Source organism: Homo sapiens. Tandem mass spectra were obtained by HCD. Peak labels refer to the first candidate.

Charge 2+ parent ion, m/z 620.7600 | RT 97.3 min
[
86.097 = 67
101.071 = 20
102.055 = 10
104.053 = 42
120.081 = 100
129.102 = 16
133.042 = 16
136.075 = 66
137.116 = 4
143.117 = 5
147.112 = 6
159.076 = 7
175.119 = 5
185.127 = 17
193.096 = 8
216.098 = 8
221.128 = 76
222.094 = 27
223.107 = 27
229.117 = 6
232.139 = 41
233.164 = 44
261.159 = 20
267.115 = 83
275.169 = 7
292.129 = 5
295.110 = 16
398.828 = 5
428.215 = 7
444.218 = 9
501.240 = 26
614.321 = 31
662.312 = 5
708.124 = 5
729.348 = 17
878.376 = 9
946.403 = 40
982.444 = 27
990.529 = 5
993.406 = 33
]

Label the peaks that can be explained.
175.119	y1 +R
232.139	y2 +G
444.218	y4 +PD
501.240	y5 +G
614.321	y6 +L
729.348	y7 +D
946.403	y9 +GC(cam)
295.110	b2 +M(ox)F
267.115	a2
229.117	int DL
86.097	Imm-L/I
104.053	Imm-M
120.081	Imm-F
133.042	Imm-C(cam)

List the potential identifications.
M(ox)FGC(cam)DLGPDGR
Certainty: 0.99

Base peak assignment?
Peak at m/z 120.081, assigned Imm-F: the immonium ion of phenylalanine.

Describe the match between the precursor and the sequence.
Referenced to the computed m/z of 620.7579, the error is +3.4 ppm.

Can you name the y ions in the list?
y1, y2, y4, y5, y6, y7 and y9.

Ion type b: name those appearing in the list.
b2.